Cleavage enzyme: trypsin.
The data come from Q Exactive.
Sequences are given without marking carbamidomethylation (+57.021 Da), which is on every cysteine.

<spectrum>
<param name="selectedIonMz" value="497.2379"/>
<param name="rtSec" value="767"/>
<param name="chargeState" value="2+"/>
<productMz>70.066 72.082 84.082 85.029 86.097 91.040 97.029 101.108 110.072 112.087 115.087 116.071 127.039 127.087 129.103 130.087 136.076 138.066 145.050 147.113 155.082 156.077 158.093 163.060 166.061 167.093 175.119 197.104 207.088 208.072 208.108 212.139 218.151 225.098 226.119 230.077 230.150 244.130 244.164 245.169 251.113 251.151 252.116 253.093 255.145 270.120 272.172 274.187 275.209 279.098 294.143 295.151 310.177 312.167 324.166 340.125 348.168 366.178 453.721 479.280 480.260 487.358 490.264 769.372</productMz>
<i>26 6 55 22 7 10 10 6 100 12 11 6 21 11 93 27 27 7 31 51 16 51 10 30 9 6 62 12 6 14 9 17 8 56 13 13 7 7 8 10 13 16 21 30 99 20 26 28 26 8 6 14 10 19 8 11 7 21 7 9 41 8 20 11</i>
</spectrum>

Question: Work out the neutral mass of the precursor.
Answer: First m/z − 1.00728, then × 2: 992.461 Da.

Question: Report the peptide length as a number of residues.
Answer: It has 8 residues.

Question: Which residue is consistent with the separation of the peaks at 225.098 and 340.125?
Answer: The interval measures 115.027 and matches aspartate (D), residue mass 115.027.

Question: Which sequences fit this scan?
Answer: {"SHDYTDKK": "fairly high"}

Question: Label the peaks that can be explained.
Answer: 84.082 (Imm-K-NH3); 101.108 (Imm-K); 110.072 (Imm-H); 129.103 (y1-H2O); 130.087 (y1-NH3); 136.076 (Imm-Y); 147.113 (y1); 197.104 (a2); 207.088 (b2-H2O); 225.098 (b2); 275.209 (y2); 340.125 (b3); 453.721 (y7 2+); 769.372 (y6)

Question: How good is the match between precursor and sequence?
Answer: The mass error is +5.0 ppm, as the calculated m/z is 497.2354.